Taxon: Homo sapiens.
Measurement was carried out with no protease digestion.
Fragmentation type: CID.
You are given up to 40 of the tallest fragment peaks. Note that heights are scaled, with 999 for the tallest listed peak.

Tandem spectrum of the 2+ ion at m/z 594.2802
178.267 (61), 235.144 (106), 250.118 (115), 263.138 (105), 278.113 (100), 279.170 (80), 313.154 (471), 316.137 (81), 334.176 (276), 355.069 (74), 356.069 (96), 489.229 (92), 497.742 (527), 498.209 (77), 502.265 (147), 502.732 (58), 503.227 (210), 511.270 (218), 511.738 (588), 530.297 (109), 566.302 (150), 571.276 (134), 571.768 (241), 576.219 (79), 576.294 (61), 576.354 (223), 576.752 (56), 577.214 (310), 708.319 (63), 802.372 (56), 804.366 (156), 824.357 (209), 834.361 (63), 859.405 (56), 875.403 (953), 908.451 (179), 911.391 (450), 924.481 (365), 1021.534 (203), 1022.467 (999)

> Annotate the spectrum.
b8 (1022.467), b7 (875.403), b8²⁺ (511.738), y2 (313.154), b8-NH3²⁺ (503.227), b6 (804.366), b8-H2O²⁺ (502.732)

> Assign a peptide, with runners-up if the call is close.
LYEHNFAFF, 0.99

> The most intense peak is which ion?
For m/z 1022.467, the assignment is b8: the first 8 residues (LYEHNFAF), charge 1+.

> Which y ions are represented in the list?
y2.

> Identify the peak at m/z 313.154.
Assignment for m/z 313.154: y2, i.e. the last 2 residues (FF), charge 1+.